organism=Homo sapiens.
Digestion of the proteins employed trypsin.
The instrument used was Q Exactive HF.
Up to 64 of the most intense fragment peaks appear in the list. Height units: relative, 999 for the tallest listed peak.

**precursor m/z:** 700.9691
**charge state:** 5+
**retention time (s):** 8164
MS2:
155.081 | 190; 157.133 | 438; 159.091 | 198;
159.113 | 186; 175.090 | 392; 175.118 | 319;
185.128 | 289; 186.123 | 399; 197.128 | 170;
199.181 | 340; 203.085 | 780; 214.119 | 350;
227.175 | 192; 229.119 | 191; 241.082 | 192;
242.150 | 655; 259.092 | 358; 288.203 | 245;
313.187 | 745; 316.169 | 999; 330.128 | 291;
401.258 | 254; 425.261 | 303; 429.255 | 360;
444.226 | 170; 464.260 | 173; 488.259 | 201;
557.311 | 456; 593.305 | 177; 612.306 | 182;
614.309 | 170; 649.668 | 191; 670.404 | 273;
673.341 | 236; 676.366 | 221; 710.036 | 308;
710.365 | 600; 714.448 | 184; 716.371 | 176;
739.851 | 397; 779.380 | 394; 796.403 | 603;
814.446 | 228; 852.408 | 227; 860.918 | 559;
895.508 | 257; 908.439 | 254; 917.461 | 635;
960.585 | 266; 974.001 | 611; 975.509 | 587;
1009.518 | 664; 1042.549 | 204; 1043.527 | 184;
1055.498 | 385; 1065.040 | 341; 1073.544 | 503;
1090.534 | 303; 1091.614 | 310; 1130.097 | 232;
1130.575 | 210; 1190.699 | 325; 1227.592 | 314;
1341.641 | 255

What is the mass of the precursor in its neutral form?
First m/z − 1.00728, then × 5: 3499.809 Da.

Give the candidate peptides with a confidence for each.
MALIQLGSVEEAIQALIELHNHDLGENHHLR - 0.99

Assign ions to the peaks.
175.118: y1, 288.203: y2, 425.261: y3, 676.366: y5, 975.509: y8, 488.259: y8++, 1090.534: y9, 1227.592: y10, 614.309: y10++, 1341.641: y11, 739.851: y12++, 796.403: y13++, 860.918: y14++, 917.461: y15++, 974.001: y16++, 649.668: y16+++, 1009.518: y17++, 673.341: y17+++, 1073.544: y18++, 1130.097: y19++, 203.085: b2, 316.169: b3, 429.255: b4, 557.311: b5, 670.404: b6, 814.446: b8, 1042.549: b10, 852.408: y14-NH3++, 908.439: y15-H2O++, 1065.040: y18-NH3++, 895.508: b9-H2O, 175.090: a2, 401.258: a4, 157.133: int(AL-CO), 185.128: int(AL), 199.181: int(LI-CO), 227.175: int(LI), 229.119: int(VE), 241.082: int(EE-H2O), 242.150: int(IQ), 259.092: int(EE), 313.187: int(AIQ), 330.128: int(EEA)

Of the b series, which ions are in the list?
b2, b3, b4, b5, b6, b8 and b10.